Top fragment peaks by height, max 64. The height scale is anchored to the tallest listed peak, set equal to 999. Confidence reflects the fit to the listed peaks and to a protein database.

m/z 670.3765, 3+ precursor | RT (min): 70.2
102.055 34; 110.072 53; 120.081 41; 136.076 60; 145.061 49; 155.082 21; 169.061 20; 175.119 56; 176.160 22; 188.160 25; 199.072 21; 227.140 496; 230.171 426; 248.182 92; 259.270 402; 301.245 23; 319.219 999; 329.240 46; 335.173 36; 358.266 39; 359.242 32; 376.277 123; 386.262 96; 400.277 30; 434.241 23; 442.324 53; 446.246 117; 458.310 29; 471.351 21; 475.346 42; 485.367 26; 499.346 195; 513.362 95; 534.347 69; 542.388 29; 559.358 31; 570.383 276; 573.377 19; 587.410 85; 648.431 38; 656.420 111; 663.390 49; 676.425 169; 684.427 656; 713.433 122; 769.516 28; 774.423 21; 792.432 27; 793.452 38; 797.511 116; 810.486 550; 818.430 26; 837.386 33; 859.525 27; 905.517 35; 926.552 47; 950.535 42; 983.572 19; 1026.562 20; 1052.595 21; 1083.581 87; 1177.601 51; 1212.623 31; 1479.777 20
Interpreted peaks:
175.12	y1
359.24	y3
458.31	y4
559.36	y5
713.43	y7
810.49	y8
1026.56	y10
1083.58	y11
1212.62	y12
386.26	b2
499.35	b3
570.38	b4
684.43	b5
797.51	b6
926.55	b7
983.57	b8
793.45	y8-NH3
1052.60	b9-H2O
358.27	a2
471.35	a3
542.39	a4
769.52	a6
102.06	imm. E
230.17	whole tag
Candidate peptides: {"(tmt)-GVLANIEGSEPGPTVALR": "98%"}
Modified residues: a TMT 6/10/11-plex tag on the N-terminus
Chemical formula: C85[13C]4H150N23[15N]O28
Precursor error: -3.9 ppm
Matched intensity: 45%
Bond coverage: 13 of 17
Source protein: Putative amidohydrolase YhaA (yhaA, O07598)

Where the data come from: The sample analysed here came from Bacillus subtilis PY79. Sample details: strain: PY79; material: mature spores; extract: high pH reversed-phase peptide fraction; fraction: 4. Proteins were digested with trypsin. MS/MS acquired on Orbitrap Fusion.